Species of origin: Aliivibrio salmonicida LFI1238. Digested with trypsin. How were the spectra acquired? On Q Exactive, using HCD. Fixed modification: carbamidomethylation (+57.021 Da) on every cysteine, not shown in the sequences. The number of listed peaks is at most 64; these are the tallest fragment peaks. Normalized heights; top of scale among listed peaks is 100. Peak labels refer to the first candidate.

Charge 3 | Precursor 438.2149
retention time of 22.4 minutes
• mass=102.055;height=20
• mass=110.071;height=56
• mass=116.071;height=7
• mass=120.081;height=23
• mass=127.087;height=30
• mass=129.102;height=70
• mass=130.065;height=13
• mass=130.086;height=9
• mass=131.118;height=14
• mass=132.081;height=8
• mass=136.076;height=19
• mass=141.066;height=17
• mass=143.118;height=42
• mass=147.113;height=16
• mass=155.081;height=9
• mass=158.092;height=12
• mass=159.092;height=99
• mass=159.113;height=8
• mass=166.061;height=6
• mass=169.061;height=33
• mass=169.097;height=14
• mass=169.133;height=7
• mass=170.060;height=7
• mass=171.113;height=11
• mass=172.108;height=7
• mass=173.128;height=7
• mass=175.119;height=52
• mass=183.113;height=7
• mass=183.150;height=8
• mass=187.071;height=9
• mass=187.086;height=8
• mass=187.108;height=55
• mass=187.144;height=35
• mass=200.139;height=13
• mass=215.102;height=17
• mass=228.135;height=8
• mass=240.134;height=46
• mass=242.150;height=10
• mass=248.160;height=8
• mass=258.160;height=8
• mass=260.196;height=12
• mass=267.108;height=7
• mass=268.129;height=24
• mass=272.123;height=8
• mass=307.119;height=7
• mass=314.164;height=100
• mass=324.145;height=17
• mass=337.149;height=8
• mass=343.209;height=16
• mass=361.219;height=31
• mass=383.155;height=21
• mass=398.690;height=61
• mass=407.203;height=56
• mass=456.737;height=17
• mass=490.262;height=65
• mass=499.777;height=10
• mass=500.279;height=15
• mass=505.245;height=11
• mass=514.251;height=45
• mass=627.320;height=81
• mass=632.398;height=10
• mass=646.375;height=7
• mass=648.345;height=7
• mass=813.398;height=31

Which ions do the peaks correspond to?
175.12 = y1 +R; 361.22 = y3 +SV; 490.26 = y4 +E; 627.32 = y5 +H; 314.16 = y5^2; 813.40 = y6 +W; 407.20 = y6^2; 456.74 = y7^2 +V; 514.25 = y8^2 +D; 187.07 = b2 +EG; 158.09 = y1-17; 343.21 = y3-18; 172.11 = y3-18^2; 398.69 = y6-17^2; 505.25 = y8-18^2; 169.06 = b2-18; 268.13 = b3-18; 383.16 = b4-18; 102.06 = a1; 159.11 = internal-SV-28; 169.10 = internal-SV-18; 187.11 = internal-SV; 215.10 = internal-VD; 267.11 = internal-HE; 272.12 = internal-GVD; 324.15 = internal-WH; 110.07 = imm H; 159.09 = imm W

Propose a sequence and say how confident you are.
EGVDVWHESVR
Probability: 99%
Competing matches: nothing close

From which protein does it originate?
oligopeptidase A (prlC, B6EP81), residues 382 to 392.

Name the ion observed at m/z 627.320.
For m/z 627.320, the assignment is y5: the last 5 residues (HESVR), charge 1+.

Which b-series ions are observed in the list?
b2.